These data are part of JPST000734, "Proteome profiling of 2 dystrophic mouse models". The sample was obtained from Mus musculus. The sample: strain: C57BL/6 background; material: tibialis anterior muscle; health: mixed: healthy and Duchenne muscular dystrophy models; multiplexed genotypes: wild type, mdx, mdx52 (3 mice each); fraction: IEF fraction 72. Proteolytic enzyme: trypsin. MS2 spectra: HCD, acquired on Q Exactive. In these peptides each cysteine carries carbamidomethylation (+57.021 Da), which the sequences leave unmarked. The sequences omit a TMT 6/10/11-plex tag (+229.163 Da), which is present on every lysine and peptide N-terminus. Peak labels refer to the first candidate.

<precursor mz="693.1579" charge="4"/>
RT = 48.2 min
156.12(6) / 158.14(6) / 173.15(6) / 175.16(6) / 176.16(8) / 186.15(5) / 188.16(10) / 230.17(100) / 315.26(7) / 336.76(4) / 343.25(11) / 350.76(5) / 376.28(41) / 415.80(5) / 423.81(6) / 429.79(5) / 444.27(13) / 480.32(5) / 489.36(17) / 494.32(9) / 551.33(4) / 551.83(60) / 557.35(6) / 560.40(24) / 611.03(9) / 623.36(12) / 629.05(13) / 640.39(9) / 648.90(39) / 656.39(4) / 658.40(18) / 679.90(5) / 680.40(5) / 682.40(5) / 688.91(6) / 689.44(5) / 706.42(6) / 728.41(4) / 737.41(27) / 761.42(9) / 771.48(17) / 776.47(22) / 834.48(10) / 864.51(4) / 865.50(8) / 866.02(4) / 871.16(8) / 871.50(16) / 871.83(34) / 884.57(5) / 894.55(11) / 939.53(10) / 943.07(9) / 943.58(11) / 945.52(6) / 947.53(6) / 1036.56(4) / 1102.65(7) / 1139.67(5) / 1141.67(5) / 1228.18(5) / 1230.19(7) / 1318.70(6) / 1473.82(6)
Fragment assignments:
ion	m/z
y(1) +K	376.28
y(2) +L	489.36
y(3) +A	560.40
y(4) +E	689.44
y(5) +S	776.47
y(6) +Y	939.53
y(7)^2+ +K	648.90
y(8)^2+ +D	706.42
y(10)^2+ +E[Methyl]L	834.48
b(1) +L	343.25
b(2)^2+ +K	350.76
b(4)^2+ +GT	429.79
b(5)^2+ +E	494.32
b(6) +D	1102.65
b(6)^2+	551.83
b(7)^2+ +E[Methyl]	623.36
b(8)^2+ +L	679.90
b(9) +D	1473.82
b(9)^2+	737.41
b(10)^3+ +K	611.03
y(7)-NH3^2+	640.39
b(9)-H2O^2+	728.41
a(1)	315.26
parent-NH3^4+	688.91
tag ion	230.17
b(8)^2+ isotope	680.40
Proposed peptides:
1) LKGTEDE[Methyl]LDKYSEALK | 90%
Calculated mass: 2768.5983 Da; Bond coverage: 14 of 15; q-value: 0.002; Neutral mass: 2768.602 Da; Residues the ladder does not order: G3-T4